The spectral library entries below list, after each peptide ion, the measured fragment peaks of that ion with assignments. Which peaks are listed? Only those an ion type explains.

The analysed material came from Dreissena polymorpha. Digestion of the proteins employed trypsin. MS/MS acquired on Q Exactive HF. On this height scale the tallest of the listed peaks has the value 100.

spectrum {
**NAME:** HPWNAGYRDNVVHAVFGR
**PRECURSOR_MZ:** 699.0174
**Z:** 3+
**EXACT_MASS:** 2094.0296
	158.092|2.34 (y1-NH3)
	159.092|7.79 (imm W)
	175.119|14.66 (y1)
	209.103|4.87 (int HA)
	217.108|2.47 (b2-H2O)
	232.141|2.49 (y2)
	235.119|80.97 (b2)
	256.144|15.03 (int PW-CO)
	284.139|13.05 (int PW)
	308.171|2.43 (int VHA)
	343.690|12.13 (y6(2+))
	362.181|6.31 (y3-NH3)
	379.212|7.27 (y3)
	398.182|4.62 (int PWN)
	403.188|26.92 (b3-H2O)
	478.277|12.34 (y4)
	540.246|4.26 (b9-H2O(2+))
	549.317|22.44 (y5)
	653.329|13.17 (y17(3+))
	669.347|2.37 (y6-NH3)
	686.374|28.81 (y6)
	693.015|100.00 (prec-H2O(3+))
	696.336|4.26 (b12-H2O(2+))
	696.837|5.90 (b12-H2O(2+) iso1)
	705.334|6.96 (b12(2+))
	745.386|9.32 (y13(2+))
	764.865|4.16 (b13-H2O(2+))
	765.368|5.46 (b13-H2O(2+) iso1)
	780.905|14.15 (y14(2+))
	785.442|14.27 (y7)
	829.421|9.44 (y15-NH3(2+))
	837.926|59.14 (y15(2+))
	884.509|4.13 (y8)
	921.963|2.52 (y16-H2O(2+))
	922.449|9.18 (y16-NH3(2+))
	930.967|64.13 (y16(2+))
	960.975|2.51 (b17(2+))
	970.980|9.47 (y17-NH3(2+))
	979.494|69.46 (y17(2+))
	998.547|12.66 (y9)
	1113.580|5.91 (y10)
	1472.730|2.44 (y13-NH3)
}
Confidence in the match: 99%

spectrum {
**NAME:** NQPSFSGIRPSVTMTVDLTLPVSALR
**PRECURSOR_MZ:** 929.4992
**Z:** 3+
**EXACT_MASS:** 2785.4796
	201.123|10.69 (int VT)
	215.139|4.03 (int LT)
	226.082|42.66 (b2-NH3)
	243.108|51.72 (b2)
	340.160|3.18 (b3)
	446.271|5.22 (y4)
	625.367|6.09 (y6-NH3)
	642.394|100.00 (y6)
	755.480|31.81 (y7)
	831.389|3.72 (b8)
	856.525|54.58 (y8)
	969.609|51.76 (y9)
	987.488|5.87 (b9)
	1084.635|53.65 (y10)
	1107.131|5.64 (y21(2+))
	1112.563|4.79 (b21-H2O(2+))
	1183.703|21.62 (y11)
	1224.181|4.77 (y23(2+))
	1263.669|10.48 (y24-H2O(2+))
	1264.191|12.60 (y24-NH3(2+))
	1272.691|96.49 (y24(2+))
	1284.739|9.98 (y12)
}
Confidence in the match: 99%

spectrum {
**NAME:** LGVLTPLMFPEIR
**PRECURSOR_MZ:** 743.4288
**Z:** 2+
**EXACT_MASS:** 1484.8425
	104.053|5.33 (imm M)
	120.081|60.11 (imm F)
	129.102|32.64 (int GV-CO)
	157.097|20.10 (int GV)
	158.092|4.81 (y1-NH3)
	171.113|9.94 (b2)
	175.119|29.17 (y1)
	183.149|7.92 (int PL-CO)
	187.144|5.85 (int LT-CO)
	197.128|8.08 (int LT-H2O)
	211.145|7.46 (int PL)
	215.139|17.65 (int LT)
	270.181|33.37 (b3)
	288.202|23.17 (y2)
	371.226|6.16 (int GVLT)
	514.294|9.47 (y4)
	661.362|9.34 (y5)
	792.403|15.34 (y6)
	1002.542|100.00 (y8)
	1103.585|23.66 (y9)
}
Confidence in the match: 99%